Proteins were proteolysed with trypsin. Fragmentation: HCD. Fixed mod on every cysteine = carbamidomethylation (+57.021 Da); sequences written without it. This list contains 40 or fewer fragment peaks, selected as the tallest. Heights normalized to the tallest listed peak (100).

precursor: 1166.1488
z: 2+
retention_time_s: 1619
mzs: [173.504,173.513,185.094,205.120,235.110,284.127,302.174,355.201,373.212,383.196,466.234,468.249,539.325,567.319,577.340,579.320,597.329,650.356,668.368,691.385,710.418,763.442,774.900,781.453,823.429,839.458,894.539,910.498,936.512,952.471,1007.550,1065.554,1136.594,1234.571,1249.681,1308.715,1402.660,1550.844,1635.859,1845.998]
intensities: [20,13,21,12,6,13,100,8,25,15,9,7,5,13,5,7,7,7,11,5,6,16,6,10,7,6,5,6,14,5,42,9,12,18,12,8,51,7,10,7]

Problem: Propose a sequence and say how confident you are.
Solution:
- ALPDAVTIIEPKEEEPILAPSV 99%

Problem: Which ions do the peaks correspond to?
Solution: 302.174 y3, 373.212 y4, 185.094 PS internal, 763.442 b8-18, 383.196 PDAV internal, 936.512 y9-18, 284.127 PDA internal, 567.319 b6, 205.120 y2, 668.368 b7, 1635.859 b15, 781.453 b8, 1065.554 y10-18, 355.201 y4-18, 1308.715 y12, 650.356 b7-18, 1550.844 y14, 597.329 y11-18(2+), 468.249 b5, 1845.998 b17, 539.325 a6, 894.539 b9

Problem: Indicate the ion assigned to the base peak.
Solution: m/z 302.174 is labelled y3, which refers to the last 3 residues (PSV), charge 1+.

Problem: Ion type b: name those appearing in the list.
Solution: b5, b6, b7, b8, b9, b15 and b17.

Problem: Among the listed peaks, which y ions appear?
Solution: y2, y3, y4, y12 and y14.

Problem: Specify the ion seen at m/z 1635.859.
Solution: The m/z 1635.859 peak is b15, meaning the first 15 residues (ALPDAVTIIEPKEEE), charge 1+.